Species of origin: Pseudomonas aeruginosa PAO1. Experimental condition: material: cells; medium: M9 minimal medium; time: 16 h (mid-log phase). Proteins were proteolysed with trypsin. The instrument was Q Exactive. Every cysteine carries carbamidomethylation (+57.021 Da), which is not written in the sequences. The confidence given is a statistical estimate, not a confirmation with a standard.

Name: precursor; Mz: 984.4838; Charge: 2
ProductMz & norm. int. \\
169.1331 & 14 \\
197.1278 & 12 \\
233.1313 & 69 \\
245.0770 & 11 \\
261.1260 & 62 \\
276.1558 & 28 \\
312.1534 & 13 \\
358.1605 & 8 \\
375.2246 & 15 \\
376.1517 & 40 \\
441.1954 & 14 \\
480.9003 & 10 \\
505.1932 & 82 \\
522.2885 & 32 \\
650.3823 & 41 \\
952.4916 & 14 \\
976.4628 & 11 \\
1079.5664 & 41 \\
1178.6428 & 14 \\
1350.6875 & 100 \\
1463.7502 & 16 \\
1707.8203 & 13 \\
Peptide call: M(+15.99)LDEIGDVSNIDKFVEK 99%
Calculated monoisotopic mass: 1966.9558 Da
Cleavages seen: 10 of 16
Protein match: Citrate synthase (gltA, P14165)
Protein positions: 275-291
Species: Pseudomonas aeruginosa
Identified fragments:
197.1278  b2-64
233.1313  a2
245.0770  int DE
261.1260  b2
276.1558  y2
312.1534  b3-64
358.1605  int LDE
375.2246  y3
376.1517  b3
441.1954  b4-64
505.1932  b4
522.2885  y4
650.3823  y5
1079.5664  y9
1178.6428  y10
1350.6875  y12
1463.7502  y13
1707.8203  y15